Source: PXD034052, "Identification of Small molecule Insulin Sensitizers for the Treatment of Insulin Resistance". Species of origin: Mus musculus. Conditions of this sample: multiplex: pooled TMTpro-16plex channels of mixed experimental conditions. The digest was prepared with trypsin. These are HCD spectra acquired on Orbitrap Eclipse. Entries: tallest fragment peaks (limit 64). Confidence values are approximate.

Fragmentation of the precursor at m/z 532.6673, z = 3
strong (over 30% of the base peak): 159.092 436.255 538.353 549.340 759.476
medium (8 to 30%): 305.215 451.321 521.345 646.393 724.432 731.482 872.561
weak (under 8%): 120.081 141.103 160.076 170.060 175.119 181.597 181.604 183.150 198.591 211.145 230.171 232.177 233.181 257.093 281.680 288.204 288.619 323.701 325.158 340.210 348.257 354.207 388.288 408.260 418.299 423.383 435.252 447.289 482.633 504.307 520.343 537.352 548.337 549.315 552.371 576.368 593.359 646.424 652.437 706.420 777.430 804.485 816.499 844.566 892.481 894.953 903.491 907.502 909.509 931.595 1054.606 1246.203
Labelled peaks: 451.321 -> y1 +K[TMTpro], 538.353 -> y2 +S, 724.432 -> y3 +W, 436.255 -> b1 +[TMTpro]-M, 549.340 -> b2 +L, 646.393 -> b3 +P, 759.476 -> b4 +L, 872.561 -> b5 +I, 520.343 -> y2-H2O, 706.420 -> y3-H2O, 354.207 -> y3-NH3²⁺, 408.260 -> a1, 521.345 -> a2, 731.482 -> a4, 844.566 -> a5, 183.150 -> int. LP-CO, 211.145 -> int. LP, 159.092 -> imm(W), 305.215 -> cleaved tag
Possible identities:
1. [TMTpro]-MLPLIWSK[TMTpro]	99%
Formula: C64[13C]14H128N12[15N]4O16S | Mass error: +2.2 ppm | Source protein: Condensin complex subunit 1 (Ncapd2, Q8K2Z4) | Protein positions: 668-675 | Organism: Mus musculus | Order taken from the database: none